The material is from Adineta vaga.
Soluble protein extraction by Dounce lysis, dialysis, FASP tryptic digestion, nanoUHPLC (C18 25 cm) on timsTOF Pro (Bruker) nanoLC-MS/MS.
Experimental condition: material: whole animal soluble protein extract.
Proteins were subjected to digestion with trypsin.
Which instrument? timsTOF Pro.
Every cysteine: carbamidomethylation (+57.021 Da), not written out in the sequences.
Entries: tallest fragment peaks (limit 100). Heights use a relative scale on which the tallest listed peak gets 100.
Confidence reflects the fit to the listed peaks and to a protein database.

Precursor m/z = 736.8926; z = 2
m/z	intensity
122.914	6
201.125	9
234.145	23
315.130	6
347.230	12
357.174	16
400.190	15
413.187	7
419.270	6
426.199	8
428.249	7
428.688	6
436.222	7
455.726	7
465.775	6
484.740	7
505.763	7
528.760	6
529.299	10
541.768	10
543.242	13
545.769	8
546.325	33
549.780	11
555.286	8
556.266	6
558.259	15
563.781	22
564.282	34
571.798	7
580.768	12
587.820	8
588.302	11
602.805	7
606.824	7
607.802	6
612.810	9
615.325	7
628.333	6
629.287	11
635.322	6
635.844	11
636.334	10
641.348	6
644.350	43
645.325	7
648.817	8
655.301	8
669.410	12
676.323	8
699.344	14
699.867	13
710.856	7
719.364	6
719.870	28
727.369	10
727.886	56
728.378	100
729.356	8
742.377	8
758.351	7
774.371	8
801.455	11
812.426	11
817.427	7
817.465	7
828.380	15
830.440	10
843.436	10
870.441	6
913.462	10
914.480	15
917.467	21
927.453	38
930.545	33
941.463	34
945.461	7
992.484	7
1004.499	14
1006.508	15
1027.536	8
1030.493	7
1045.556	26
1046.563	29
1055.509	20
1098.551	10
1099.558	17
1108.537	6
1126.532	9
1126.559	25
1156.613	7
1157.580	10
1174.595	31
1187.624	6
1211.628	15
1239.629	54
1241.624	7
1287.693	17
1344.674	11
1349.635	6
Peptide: GQLEDLRDQALSK
How sure: almost certain
Modifications: none | Molecular formula: C61H105N19O23 | Calculated mass: 1471.7631 Da | Precursor mass error: +5.1 ppm | Explained intensity: 49% | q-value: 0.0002 | Observed mass: 1471.771 Da
Fragment annotation: 201.13 is int. LS, 234.15 is y2, 315.13 is int. DQA, 347.23 is y3, 465.78 is y8^2, 529.30 is y5-NH3, 543.24 is b5, 546.33 is y5, 563.78 is b10^2, 635.84 is y11-NH3^2, 644.35 is y11^2, 699.87 is y12-NH3^2, 727.89 is precursor-H2O^2, 728.38 is precursor-NH3^2, 812.43 is b7, 817.47 is y7, 927.45 is b8, 930.55 is y8, 1027.54 is y9-H2O, 1045.56 is y9, 1046.56 is y9 iso1, 1055.51 is b9, 1098.55 is a10, 1108.54 is b10-H2O, 1126.56 is b10, 1156.61 is y10-H2O, 1157.58 is y10-NH3, 1174.60 is y10, 1239.63 is b11, 1287.69 is y11